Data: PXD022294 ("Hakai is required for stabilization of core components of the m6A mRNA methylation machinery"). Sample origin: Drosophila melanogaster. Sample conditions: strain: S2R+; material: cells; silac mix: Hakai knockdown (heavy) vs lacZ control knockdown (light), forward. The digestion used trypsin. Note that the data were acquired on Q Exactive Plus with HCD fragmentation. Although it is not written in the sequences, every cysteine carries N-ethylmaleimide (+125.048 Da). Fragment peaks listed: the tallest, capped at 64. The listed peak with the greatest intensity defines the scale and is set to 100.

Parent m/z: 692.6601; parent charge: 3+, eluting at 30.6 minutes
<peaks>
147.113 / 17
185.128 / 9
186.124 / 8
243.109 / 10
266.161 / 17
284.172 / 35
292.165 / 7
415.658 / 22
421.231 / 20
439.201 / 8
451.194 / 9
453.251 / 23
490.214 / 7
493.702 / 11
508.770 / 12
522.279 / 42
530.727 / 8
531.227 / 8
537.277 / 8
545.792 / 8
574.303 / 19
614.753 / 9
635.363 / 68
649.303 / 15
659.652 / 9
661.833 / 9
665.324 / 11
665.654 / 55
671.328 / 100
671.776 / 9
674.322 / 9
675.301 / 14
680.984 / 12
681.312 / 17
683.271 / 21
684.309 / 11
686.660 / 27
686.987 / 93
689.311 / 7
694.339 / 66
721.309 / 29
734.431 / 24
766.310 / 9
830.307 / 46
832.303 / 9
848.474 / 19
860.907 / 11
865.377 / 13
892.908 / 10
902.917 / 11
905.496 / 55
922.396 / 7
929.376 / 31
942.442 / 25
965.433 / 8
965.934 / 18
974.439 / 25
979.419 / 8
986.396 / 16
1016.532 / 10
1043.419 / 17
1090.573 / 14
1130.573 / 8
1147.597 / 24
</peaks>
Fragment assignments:
147.113	y1
284.172	y2
421.231	y3
522.279	y4
635.363	y5
734.431	y6
848.474	y7
905.496	y8
453.251	y8^2+
1090.573	y10
545.792	y10^2+
1147.597	y11
574.303	y11^2+
892.908	y16^2+
974.439	y17^2+
292.165	b2
439.201	b3
683.271	b5
830.307	b6
415.658	b6^2+
929.376	b7
986.396	b8
493.702	b8^2+
1043.419	b9
614.753	b11^2+
671.776	b12^2+
721.309	b13^2+
965.433	b17^2+
266.161	y2-18
1016.532	y9-17
508.770	y9-17^2+
537.277	y10-17^2+
1130.573	y11-17
860.907	y16-64^2+
942.442	y17-64^2+
965.934	y17-17^2+
766.310	b6-64
865.377	b7-64
922.396	b8-64
979.419	b9-64
671.328	prec-64^3+
686.660	prec-18^3+
686.987	prec-17^3+
243.109	int. GGQ
Candidates:
#1 KYM(ox)EDM(ox)VGGQGNVLTHHK (0.99)
Elemental formula: C87H138N26O29S2 | Monoisotopic mass: 2074.9564 Da | Bond coverage: 16 of 17 | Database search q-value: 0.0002 | Source protein: Proline dehydrogenase 1, mitochondrial (slgA, Q04499) | Location: 330-347 | Observed mass: 2074.958 Da | Order taken from the database: E4-D5